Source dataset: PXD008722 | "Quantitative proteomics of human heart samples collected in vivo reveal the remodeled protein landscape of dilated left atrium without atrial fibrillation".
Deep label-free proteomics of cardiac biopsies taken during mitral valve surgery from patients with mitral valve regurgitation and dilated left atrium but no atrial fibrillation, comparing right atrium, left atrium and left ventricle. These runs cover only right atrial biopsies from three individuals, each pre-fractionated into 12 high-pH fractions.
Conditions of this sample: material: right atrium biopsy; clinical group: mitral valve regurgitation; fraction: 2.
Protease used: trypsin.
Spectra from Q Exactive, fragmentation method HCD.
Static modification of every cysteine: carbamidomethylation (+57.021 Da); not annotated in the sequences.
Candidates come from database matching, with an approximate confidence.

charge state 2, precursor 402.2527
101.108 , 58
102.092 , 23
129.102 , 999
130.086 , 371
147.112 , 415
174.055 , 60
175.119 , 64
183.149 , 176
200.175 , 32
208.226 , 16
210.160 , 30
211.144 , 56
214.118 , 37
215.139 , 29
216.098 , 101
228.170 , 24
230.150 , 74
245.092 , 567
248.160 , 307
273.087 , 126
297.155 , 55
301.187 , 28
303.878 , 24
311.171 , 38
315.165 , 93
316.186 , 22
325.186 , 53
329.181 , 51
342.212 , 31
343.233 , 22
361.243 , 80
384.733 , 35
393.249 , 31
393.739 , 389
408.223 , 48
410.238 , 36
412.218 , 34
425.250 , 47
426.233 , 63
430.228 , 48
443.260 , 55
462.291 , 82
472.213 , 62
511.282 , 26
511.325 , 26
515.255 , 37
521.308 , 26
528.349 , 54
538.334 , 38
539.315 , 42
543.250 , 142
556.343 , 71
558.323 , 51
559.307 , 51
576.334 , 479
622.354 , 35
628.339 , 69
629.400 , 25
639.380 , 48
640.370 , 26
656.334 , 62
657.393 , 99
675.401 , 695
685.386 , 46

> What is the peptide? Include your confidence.
KVNTLTK, almost certain

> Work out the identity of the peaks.
101.108 → a(1)
129.102 → y(1)-18
130.086 → y(1)-17
147.112 → y(1)
200.175 → a(2)
210.160 → b(2)-18
211.144 → b(2)-17
214.118 → VN internal
215.139 → TL internal
216.098 → NT internal
228.170 → b(2)
230.150 → y(2)-18
248.160 → y(2)
297.155 → VNT-18 internal
311.171 → NTL-18 internal
315.165 → VNT internal
316.186 → TLT internal
325.186 → b(3)-17
329.181 → NTL internal
342.212 → b(3)
343.233 → y(3)-18
361.243 → y(3)
393.249 → precursor-18(2+)
393.739 → precursor-17(2+)
425.250 → b(4)-18
426.233 → b(4)-17
430.228 → NTLT internal
443.260 → b(4)
462.291 → y(4)
528.349 → a(5)
538.334 → b(5)-18
539.315 → b(5)-17
556.343 → b(5)
558.323 → y(5)-18
559.307 → y(5)-17
576.334 → y(5)
629.400 → a(6)
639.380 → b(6)-18
640.370 → b(6)-17
657.393 → b(6)
675.401 → y(6)

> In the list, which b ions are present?
b2, b3, b4, b5 and b6.

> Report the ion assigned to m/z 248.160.
Peak m/z 248.160 -> y(2): the last 2 residues (TK), charge 1+.

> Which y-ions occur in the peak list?
y1, y2, y3, y4, y5 and y6.

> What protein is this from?
Myosin-2 (MYH2, Q9UKX2), residues 1022 to 1028; the same sequence is also encoded elsewhere (other genes: 3).